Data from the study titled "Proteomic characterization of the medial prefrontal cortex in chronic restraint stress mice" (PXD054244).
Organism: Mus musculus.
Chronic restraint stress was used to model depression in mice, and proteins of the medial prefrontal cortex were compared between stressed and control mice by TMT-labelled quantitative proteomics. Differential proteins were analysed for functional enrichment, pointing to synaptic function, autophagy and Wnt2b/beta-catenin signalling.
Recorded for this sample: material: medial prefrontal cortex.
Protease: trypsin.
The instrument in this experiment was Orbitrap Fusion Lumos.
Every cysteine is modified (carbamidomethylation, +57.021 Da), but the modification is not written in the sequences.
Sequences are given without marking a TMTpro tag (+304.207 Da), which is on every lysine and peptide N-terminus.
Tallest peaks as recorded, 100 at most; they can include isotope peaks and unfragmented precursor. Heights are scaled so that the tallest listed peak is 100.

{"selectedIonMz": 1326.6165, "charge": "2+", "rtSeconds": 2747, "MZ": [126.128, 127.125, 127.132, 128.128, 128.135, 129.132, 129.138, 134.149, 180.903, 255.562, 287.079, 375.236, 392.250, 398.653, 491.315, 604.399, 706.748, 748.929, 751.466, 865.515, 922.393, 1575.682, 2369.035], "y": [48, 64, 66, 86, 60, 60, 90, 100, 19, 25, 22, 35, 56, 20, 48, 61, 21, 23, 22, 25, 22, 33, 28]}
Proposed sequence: SVLFNPDGCCLYSGCQDSLR
Estimated confidence: 90%
Molecular formula: C105[13C]7H175N29[15N]2O37S3; Monoisotopic mass: 2651.2103 Da; Precursor mass error: +3.1 ppm; Matched intensity: 82%; Cleavages seen: 7 of 19; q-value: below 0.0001; Measured neutral mass: 2651.218 Da
Fragment ions: 126.128 -> tag reporter, 127.125 -> tag reporter, 127.132 -> tag reporter, 128.128 -> tag reporter, 128.135 -> tag reporter, 129.132 -> tag reporter, 129.138 -> tag reporter, 134.149 -> tag reporter, 375.236 -> y3, 392.250 -> b1, 491.315 -> b2, 604.399 -> b3, 751.466 -> b4, 865.515 -> b5, 922.393 -> y8